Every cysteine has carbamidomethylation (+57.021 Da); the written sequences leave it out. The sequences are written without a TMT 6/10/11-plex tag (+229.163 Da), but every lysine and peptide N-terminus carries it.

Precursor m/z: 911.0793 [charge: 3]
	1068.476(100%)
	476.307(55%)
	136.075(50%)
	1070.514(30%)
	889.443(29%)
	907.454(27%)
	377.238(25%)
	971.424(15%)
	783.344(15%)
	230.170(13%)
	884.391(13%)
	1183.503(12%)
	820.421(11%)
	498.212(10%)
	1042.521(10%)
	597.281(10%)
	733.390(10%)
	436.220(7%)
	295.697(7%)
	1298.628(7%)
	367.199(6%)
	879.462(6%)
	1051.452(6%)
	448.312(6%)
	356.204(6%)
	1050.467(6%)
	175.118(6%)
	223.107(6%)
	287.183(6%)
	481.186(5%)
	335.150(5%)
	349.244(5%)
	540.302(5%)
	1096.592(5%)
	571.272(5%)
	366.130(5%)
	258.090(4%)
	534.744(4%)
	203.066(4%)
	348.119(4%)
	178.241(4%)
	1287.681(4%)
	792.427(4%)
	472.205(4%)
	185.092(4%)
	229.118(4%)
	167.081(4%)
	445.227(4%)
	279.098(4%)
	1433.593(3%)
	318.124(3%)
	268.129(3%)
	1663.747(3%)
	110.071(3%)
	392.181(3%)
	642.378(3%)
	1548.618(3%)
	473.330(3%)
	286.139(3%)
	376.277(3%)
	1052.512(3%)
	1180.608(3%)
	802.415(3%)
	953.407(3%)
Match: FVPCSSYIDSYDPSTGEVYCR (firm)
Bonds covered: 17 of 20
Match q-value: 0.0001
Source protein: Aldehyde dehydrogenase domain-containing protein (ALDH8A1, A0ABI7X8L8)
Protein positions: 49-69
Species: Felis catus
Residues whose order the peaks leave open: P3-C4, S10-Y11, G16-E17
Annotated peaks:
mz,ion
136.075,Y immonium
167.081,PS-H2O internal
175.118,y1
185.092,PS internal
203.066,DS internal
229.118,ID internal
230.170,intact tag
258.090,PC internal
268.129,PST-H2O internal
279.098,YD internal
286.139,PST internal
318.124,y2-NH3
335.150,y2
348.119,DSY-H2O internal
349.244,a1
366.130,DSY internal
377.238,b1
392.181,YID internal
448.312,a2
472.205,PSTGE internal
476.307,b2
481.186,y3-NH3
498.212,y3
534.744,y9 2+
571.272,PSTGEV internal
597.281,y4
733.390,b4
783.344,y6
792.427,a5
802.415,b5-H2O
820.421,b5
879.462,a6
884.391,y7
889.443,b6-H2O
907.454,b6
953.407,y8-H2O
971.424,y8
1042.521,a7
1050.467,y9-H2O
1051.452,y9-NH3
1052.512,b7-H2O
1068.476,y9
1070.514,b7
1183.503,y10
1298.628,b9
1433.593,y12
1548.618,y13
1663.747,b12

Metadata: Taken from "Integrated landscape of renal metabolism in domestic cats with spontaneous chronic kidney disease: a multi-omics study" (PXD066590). Origin (species): Felis catus. Recorded for this sample: material: kidney medulla. Protease: trypsin. MS instrument: Orbitrap Fusion Lumos.